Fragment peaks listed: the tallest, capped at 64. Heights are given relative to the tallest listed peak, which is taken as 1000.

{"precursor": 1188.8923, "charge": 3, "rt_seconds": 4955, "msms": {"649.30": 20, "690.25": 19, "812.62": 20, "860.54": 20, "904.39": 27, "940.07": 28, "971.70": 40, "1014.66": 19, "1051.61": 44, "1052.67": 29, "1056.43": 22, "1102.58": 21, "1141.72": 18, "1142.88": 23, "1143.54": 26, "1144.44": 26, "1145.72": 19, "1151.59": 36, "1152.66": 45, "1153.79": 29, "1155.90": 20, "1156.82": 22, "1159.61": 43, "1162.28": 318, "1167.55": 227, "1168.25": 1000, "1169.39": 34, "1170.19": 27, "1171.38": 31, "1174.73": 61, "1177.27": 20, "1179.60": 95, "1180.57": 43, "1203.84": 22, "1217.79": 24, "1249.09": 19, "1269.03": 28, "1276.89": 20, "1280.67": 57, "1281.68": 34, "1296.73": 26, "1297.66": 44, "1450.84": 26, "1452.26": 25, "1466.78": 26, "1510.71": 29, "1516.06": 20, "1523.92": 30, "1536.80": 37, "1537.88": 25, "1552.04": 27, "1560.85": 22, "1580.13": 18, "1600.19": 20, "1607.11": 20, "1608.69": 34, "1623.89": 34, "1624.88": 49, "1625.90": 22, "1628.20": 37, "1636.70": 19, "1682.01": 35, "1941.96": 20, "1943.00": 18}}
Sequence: FRC[Carbamidomethyl]PETLFQPSFIGMESAGIHE[Carbamidomethyl]TTYNSIM[Oxidation]K, probability 20%; FRC[Carbamidomethyl]PETLFQPSFIGMESAGIH[Carbamidomethyl]ETTYNSIM[Oxidation]K, probability 10%; anything else, probability 70%
The doubt is over which residue is modified.
Observed mass: 3563.655 Da
Fragment ions, taking the likeliest candidate: b7 at 904.39, y17++ at 971.70, b8 at 1051.61, b8 isotope at 1052.67, a9 at 1151.59, y9 at 1159.61, b9 at 1179.60, b9 isotope at 1180.57, b21++ at 1203.84, y12 at 1466.78, b12 at 1510.71, b13 at 1623.89, y14 at 1624.88, y14 isotope at 1625.90, y17 at 1941.96, y17 isotope at 1943.00

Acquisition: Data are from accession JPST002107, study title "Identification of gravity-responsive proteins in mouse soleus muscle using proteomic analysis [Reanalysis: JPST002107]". Sampled organism(s): Mus musculus. Conditions of this sample: strain: C57BL/6J; material: soleus muscle; treatment: hindlimb unloading. Proteolysis was carried out with trypsin. Data were collected on LTQ Orbitrap Elite. Fragments were measured at unit resolution, so match them within 0.5 m/z.